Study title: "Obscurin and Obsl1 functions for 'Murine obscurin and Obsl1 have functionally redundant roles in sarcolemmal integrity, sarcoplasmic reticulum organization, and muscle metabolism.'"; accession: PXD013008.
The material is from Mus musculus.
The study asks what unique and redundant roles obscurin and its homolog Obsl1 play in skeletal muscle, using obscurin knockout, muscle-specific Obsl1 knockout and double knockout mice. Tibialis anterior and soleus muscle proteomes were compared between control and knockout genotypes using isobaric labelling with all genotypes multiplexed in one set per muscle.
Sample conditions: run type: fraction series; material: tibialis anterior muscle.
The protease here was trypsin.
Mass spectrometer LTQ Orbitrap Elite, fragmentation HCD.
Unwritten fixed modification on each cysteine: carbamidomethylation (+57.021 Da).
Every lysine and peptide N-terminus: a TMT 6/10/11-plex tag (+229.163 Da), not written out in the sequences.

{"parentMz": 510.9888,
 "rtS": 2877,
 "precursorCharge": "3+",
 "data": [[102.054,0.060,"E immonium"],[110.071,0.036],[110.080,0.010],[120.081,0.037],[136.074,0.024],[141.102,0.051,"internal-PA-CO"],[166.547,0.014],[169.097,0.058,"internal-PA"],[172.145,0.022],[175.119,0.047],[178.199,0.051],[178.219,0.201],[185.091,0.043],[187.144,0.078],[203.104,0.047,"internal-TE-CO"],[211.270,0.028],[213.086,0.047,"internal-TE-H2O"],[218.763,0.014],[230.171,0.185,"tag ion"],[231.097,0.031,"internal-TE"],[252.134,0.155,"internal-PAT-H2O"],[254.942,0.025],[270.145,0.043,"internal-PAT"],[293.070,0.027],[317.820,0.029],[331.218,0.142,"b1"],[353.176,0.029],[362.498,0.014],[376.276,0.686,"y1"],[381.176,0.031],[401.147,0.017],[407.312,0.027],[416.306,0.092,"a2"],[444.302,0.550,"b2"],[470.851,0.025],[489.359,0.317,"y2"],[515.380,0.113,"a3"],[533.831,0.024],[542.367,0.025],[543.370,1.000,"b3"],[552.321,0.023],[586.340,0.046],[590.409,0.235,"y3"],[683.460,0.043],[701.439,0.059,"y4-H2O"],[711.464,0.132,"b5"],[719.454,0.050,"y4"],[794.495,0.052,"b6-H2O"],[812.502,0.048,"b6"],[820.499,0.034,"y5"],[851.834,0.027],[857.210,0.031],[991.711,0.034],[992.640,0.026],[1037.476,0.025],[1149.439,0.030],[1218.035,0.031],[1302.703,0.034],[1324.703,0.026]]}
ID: TLVPATETIK
Match probability: 99%
Modified residues: only the fixed ones
Molecular formula: C64[13C]8H125N13[15N]2O20
Monoisotopic mass: 1529.9434 Da
Mass error: +0.7 ppm
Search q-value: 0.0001
Source protein: Prosaposin (Psap, Q61207)
Protein's organism: Mus musculus
Measured neutral mass: 1529.945 Da